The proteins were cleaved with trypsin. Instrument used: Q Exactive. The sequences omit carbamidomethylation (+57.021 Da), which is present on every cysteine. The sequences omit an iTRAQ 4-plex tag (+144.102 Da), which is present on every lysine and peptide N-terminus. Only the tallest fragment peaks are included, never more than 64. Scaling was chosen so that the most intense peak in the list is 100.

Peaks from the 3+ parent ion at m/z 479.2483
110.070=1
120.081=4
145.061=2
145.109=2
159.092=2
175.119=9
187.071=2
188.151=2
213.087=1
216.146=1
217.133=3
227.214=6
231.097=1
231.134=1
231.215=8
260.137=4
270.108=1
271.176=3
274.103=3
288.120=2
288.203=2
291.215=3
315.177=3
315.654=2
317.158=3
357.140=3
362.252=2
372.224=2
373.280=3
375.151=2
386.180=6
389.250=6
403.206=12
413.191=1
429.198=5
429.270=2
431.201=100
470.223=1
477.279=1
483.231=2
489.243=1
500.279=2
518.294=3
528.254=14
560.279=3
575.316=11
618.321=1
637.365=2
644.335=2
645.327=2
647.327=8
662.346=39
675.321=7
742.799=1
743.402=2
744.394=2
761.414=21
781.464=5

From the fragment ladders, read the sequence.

The precursor at m/z 479.2483 with charge 3+ has a neutral mass of 1434.723 Da.

y ladder from the C-terminus, baseline water + proton = 19.018:
y1 175.119: +156.101 = R
y2 288.203: +113.084 = L/I
y3 389.250: +101.047 = T
y4 518.294: +129.044 = E
y5 575.316: +57.022 = G
y6 662.346: +87.030 = S
y7 761.414: +99.068 = V
Mass difference, last y ion to MH+: 674.32 = a stretch that the mass alone does not identify

b series read N-terminus first; origin at a proton (1.007):
b1 260.137: +259.130 = D with the terminal +144.10
b2 317.158: +57.021 = G
b3 431.201: +114.043 = N
b4 528.254: +97.053 = P
b5 675.321: +147.067 = F

The matched peptide reads DGNPFVSGETLR and has a calculated mass of 1434.722 Da. Telling L from I takes more than these masses.

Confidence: confident
What each peak is: 431.201: b3 | 662.346: y6 | 761.414: y7 | 528.254: b4 | 403.206: a3 | 575.316: y5 | 175.119: y1 | 647.327: a5 | 675.321: b5 | 389.250: y3 | 120.081: Imm-F | 260.137: b1 | 271.176: y2-NH3 | 274.103: int SGE | 317.158: b2 | 518.294: y4 | 375.151: int SGET | 145.109: tag ion | 645.327: y6-NH3 | 372.224: y3-NH3 | 187.071: int GE | 145.061: int SG | 743.402: y7-H2O | 288.120: int GET | 288.203: y2 | 644.335: y6-H2O | 500.279: y4-H2O | 744.394: y7-NH3 | 213.087: int ET-H2O | 413.191: b3-H2O | 270.108: int GET-H2O | 231.097: int ET